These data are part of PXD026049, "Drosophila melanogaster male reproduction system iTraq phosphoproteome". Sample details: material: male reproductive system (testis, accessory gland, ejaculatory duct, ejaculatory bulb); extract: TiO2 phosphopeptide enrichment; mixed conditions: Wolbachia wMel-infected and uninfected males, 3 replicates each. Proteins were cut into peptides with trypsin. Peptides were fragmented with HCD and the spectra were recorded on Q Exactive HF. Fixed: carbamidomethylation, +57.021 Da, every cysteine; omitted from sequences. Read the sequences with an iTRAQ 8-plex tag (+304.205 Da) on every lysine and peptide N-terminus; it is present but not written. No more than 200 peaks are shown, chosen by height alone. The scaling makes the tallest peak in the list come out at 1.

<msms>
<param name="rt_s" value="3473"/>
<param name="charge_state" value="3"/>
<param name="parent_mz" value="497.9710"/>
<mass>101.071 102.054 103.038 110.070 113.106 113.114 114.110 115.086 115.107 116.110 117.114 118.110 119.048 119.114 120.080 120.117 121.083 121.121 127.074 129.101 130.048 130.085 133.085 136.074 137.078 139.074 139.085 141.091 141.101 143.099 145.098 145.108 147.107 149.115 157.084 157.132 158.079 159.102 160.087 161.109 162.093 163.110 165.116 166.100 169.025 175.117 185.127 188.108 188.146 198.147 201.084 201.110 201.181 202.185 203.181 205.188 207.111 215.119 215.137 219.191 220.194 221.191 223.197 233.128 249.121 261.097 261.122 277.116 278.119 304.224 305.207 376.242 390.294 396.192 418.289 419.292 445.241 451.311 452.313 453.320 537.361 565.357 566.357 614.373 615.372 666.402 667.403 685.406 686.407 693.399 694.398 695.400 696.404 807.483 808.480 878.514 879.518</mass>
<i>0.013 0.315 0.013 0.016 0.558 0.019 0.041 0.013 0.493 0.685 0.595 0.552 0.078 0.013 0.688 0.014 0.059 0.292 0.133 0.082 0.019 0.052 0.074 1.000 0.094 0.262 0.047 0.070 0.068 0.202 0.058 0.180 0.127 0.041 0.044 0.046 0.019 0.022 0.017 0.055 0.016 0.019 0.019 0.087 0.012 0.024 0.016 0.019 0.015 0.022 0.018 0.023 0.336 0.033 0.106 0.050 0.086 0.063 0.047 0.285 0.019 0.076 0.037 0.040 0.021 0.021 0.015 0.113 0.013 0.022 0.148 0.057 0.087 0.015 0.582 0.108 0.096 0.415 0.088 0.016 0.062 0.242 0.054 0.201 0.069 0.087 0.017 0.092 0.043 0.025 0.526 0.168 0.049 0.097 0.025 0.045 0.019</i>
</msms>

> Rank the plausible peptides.
LFELAYK - very strong, 99%

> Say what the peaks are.
m/z 102.054: imm(E)
m/z 113.106: reporter
m/z 113.114: reporter
m/z 114.110: reporter
m/z 115.107: reporter
m/z 116.110: reporter
m/z 117.114: reporter
m/z 118.110: reporter
m/z 119.114: reporter
m/z 120.117: reporter
m/z 121.121: reporter
m/z 136.074: imm(Y)
m/z 137.078: imm(Y) isotope
m/z 157.132: int LA-CO
m/z 185.127: int LA
m/z 249.121: int FE-CO
m/z 277.116: int FE
m/z 278.119: int FE isotope
m/z 305.207: cleaved tag
m/z 390.294: a1
m/z 418.289: b1
m/z 419.292: b1 isotope
m/z 451.311: y1
m/z 452.313: y1 isotope
m/z 453.320: y1 2nd isotope
m/z 537.361: a2
m/z 565.357: b2
m/z 566.357: b2 isotope
m/z 614.373: y2
m/z 615.372: y2 isotope
m/z 666.402: a3
m/z 667.403: a3 isotope
m/z 685.406: y3
m/z 686.407: y3 isotope
m/z 694.398: b3
m/z 695.400: b3 isotope
m/z 696.404: b3 2nd isotope
m/z 807.483: b4
m/z 808.480: b4 isotope
m/z 878.514: b5
m/z 879.518: b5 isotope

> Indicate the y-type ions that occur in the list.
y1, y2 and y3.

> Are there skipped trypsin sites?
Zero.

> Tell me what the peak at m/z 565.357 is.
Ion b2 is the peak at m/z 565.357: the first 2 residues (LF), charge 1+.